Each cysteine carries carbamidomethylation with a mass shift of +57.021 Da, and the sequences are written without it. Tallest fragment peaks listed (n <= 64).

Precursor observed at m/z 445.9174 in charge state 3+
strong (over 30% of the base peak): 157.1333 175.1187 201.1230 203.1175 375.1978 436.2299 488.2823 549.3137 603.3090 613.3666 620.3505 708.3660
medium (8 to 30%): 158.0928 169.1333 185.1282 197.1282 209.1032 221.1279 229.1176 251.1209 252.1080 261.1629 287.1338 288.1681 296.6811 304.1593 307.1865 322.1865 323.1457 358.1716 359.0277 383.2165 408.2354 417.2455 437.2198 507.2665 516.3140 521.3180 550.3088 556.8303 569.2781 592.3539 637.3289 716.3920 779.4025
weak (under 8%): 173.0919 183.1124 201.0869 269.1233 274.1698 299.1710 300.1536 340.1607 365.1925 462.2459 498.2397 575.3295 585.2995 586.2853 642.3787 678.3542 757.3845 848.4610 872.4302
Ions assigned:
y1 +R	175.12
y2 +E	304.16
y3 +A	375.20
y4 +L	488.28
y5 +D	603.31
y6 +I	716.39
b2 +LA	185.13
b3 +H	322.19
b4 +N	436.23
b5 +L	549.31
b6 +A	620.35
b8 +ID	848.46
y1-NH3	158.09
y2-NH3	287.13
y3-NH3	358.17
y5-H2O	585.30
y5-NH3	586.29
a2	157.13
a4	408.24
a5	521.32
a6	592.35
AE-CO internal	173.09
AE internal	201.09
ID-CO internal	201.12
AH internal	209.10
ID internal	229.12
HN internal	252.11
NLA internal	299.17
AID internal	300.15
AHN internal	323.15
HNL internal	365.19
Sequence: LAHNLAIDLAER (99%)
Modifications: none | Chemical formula: C58H98N18O18 | Error: -0.2 ppm | Share of listed intensity explained: 58% | Backbone bonds with an ion: 10 of 11 | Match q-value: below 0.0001 | From protein: Transcriptional regulator, Crp/Fnr family (SPOA0206, Q5LL23) | Precursor neutral mass: 1334.730 Da

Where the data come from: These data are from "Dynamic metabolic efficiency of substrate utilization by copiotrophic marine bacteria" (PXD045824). The study's record names Alteromonas macleodii and Ruegeria pomeroyi DSS-3. Sample conditions: strain: DSS-3; material: cells; medium: acetate. Protease for the digest: trypsin. The mass spectrometer used for acquisition was Orbitrap Fusion.